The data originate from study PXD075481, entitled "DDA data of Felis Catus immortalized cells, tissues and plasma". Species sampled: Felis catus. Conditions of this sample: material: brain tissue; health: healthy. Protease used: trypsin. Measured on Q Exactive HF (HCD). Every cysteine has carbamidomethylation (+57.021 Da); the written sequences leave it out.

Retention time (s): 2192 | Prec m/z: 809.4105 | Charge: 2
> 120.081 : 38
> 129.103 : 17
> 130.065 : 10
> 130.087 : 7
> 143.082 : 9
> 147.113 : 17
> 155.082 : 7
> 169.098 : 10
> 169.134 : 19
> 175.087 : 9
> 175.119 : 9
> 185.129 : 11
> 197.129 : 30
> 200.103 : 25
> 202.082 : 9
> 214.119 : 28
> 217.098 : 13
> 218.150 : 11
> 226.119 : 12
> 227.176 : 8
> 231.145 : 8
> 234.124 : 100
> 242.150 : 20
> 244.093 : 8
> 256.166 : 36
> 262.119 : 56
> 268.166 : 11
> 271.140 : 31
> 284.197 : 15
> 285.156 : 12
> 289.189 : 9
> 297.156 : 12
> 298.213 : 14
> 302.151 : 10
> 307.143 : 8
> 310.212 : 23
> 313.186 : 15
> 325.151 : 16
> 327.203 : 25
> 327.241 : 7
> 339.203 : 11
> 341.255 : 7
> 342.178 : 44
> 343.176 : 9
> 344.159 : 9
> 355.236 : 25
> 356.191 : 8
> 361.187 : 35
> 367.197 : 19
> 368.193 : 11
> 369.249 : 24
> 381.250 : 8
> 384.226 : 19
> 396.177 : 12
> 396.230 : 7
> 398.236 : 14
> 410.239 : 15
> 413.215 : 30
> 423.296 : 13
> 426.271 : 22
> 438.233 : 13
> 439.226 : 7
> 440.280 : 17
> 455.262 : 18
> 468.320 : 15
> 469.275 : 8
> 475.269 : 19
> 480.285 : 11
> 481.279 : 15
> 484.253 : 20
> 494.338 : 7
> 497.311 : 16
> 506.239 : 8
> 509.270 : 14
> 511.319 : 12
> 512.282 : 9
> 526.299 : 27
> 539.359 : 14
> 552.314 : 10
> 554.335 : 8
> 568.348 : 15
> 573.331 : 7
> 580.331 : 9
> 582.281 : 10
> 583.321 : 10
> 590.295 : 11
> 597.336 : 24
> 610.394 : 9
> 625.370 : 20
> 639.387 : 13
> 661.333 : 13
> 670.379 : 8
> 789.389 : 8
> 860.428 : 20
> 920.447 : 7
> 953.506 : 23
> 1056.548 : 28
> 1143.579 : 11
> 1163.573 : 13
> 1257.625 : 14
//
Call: NFVNSPVAQADWAAK
Certainty: secure, 99%
Runners-up: none found
Molecular formula: C73H108N20O22; Intensity explained: 29%; Protein match: Myosin heavy chain 11 (MYH11, A0ABI7XLU1)
Assigned peaks: 234.124 -> a2; 262.119 -> b2; 120.081 -> immonium F; 361.187 -> b3; 271.140 -> internal-AQA; 1056.548 -> y10; 860.428 -> y8; 475.269 -> y4; 129.103 -> y1-18; 147.113 -> y1; 1257.625 -> y12; 661.333 -> y6; 218.150 -> y2; 590.295 -> y5; 1143.579 -> y11; 268.166 -> internal-PVA; 343.176 -> b3-18; 344.159 -> b3-17; 289.189 -> y3; 789.389 -> y7; 130.087 -> y1-17